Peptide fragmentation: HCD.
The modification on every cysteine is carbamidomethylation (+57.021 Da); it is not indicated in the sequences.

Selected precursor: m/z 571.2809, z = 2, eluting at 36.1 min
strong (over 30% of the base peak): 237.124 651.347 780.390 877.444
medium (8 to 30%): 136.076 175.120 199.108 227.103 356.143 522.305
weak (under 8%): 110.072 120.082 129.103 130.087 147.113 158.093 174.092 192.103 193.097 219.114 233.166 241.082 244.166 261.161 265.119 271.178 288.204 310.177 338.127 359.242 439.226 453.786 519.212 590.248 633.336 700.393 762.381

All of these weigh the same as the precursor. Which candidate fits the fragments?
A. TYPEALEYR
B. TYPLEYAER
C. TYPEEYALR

C fits best. Looking at matched b and y ions, we get 6 for A, 5 for B and 9 for C.

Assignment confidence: 0.99
Peak identities: 175.120 -> y1, 288.204 -> y2, 359.242 -> y3, 522.305 -> y4, 651.347 -> y5, 780.390 -> y6, 877.444 -> y7, 439.226 -> y7^2+, 265.119 -> b2, 158.093 -> y1-NH3, 271.178 -> y2-NH3, 633.336 -> y5-H2O, 762.381 -> y6-H2O, 237.124 -> a2, 199.108 -> PE-CO internal, 227.103 -> PE internal, 519.212 -> YPEE internal, 590.248 -> PEEYA internal, 136.076 -> immonium Y